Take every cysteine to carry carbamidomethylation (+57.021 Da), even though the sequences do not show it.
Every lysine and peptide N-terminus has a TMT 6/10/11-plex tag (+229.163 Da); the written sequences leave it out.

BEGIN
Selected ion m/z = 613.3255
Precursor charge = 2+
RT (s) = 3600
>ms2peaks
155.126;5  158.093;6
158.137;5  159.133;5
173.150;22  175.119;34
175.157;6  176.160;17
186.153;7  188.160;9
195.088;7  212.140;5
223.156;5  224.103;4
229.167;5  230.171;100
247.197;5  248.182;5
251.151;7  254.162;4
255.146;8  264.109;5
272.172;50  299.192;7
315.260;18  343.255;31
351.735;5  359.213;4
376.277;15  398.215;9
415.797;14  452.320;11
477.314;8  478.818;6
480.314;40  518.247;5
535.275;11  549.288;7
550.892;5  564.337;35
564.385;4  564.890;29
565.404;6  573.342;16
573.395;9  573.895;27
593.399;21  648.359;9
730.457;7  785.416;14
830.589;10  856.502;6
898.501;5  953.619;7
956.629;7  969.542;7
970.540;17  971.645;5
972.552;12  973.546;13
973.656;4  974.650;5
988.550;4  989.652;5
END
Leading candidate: LHLHGS(ph)PR
Certainty: very strong, 99%
PTMs: phosphorylation on S6
Calculated mass: 1224.6331 Da
Explained intensity: 52%
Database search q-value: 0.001
Organism: Mus musculus
Measured neutral mass: 1224.636 Da
Residues the ladder does not order: G5-S6
Interpreted peaks: 230.171 = cleaved tag, 272.172 = y2, 480.314 = b2, 564.337 = parent-H3PO4^2, 175.119 = y1, 343.255 = b1, 593.399 = b3, 315.260 = a1, 785.416 = y7-H3PO4, 452.320 = a2, 535.275 = y5-H3PO4, 398.215 = y4-H3PO4, 648.359 = y6-H3PO4, 255.146 = y2-NH3, 730.457 = b4, 856.502 = b6-H3PO4, 565.404 = a3, 158.093 = y1-NH3, 254.162 = y2-H2O

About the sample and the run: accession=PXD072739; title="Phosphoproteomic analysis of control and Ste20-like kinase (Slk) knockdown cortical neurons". The sample originates from Mus musculus. The sample: material: cultured cortical neurons; time: 14-15 days in vitro; medium: Basal Medium Eagle with B-27, FBS, glucose, L-glutamine; extract: phosphopeptide enrichment; mixed conditions: control vector (channels 126-128C) and Slk knockdown shRNA (channels 129N-131). Enzyme used for proteolysis: trypsin. These are HCD spectra acquired on Q Exactive.